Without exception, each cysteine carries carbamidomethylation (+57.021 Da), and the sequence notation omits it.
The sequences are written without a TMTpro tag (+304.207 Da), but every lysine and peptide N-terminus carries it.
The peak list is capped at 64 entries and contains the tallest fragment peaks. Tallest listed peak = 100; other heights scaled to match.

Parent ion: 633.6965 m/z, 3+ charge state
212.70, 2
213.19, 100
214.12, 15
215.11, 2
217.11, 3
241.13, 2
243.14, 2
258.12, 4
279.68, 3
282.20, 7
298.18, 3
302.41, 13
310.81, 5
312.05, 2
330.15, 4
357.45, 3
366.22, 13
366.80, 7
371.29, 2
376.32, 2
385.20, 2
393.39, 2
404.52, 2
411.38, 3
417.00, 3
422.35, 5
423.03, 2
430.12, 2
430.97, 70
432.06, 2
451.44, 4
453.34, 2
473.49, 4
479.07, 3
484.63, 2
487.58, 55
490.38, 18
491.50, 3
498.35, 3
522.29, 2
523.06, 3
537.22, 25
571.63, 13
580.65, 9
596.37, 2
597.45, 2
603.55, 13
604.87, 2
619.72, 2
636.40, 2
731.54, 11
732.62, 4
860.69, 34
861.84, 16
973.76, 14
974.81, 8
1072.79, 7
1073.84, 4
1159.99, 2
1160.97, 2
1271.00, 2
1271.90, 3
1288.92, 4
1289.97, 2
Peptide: ANLQELVSELVSVPP (prob. 0.99)
Modifications: only the fixed ones; Formula: C79[13C]7H144N18[15N]2O27; Calculated mass: 1898.0685 Da; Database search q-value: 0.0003; Source protein: Solute carrier family 41 member 3 (Slc41a3, Q921R8); Order taken from the database: V11-V13
Fragment ions:
212.70, 2 none
213.19, 100 y2
214.12, 15 none
215.11, 2 none
217.11, 3 none
241.13, 2 none
243.14, 2 none
258.12, 4 none
279.68, 3 none
282.20, 7 none
298.18, 3 none
302.41, 13 b3^2
310.81, 5 none
312.05, 2 none
330.15, 4 none
357.45, 3 none
366.22, 13 b4^2
366.80, 7 none
371.29, 2 none
376.32, 2 b1
385.20, 2 none
393.39, 2 none
404.52, 2 none
411.38, 3 none
417.00, 3 none
422.35, 5 none
423.03, 2 none
430.12, 2 none
430.97, 70 b5^2
432.06, 2 none
451.44, 4 none
453.34, 2 none
473.49, 4 b2-NH3
479.07, 3 none
484.63, 2 none
487.58, 55 b6^2
490.38, 18 b2
491.50, 3 b2+i
498.35, 3 y5
522.29, 2 none
523.06, 3 none
537.22, 25 b7^2
571.63, 13 b8-H2O^2
580.65, 9 b8^2
596.37, 2 none
597.45, 2 none
603.55, 13 b3
604.87, 2 none
619.72, 2 none
636.40, 2 none
731.54, 11 b4
732.62, 4 b4+i
860.69, 34 b5
861.84, 16 b5+i
973.76, 14 b6
974.81, 8 b6+i
1072.79, 7 b7
1073.84, 4 b7+i
1159.99, 2 none
1160.97, 2 none
1271.00, 2 none
1271.90, 3 none
1288.92, 4 b9
1289.97, 2 b9+i

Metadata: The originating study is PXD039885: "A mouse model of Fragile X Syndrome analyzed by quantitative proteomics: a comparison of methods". Sample origin: Mus musculus. Digest: trypsin. Peptides were fragmented with HCD and the spectra were recorded on Orbitrap Eclipse. MS2 resolution: low (0.5 m/z tolerance).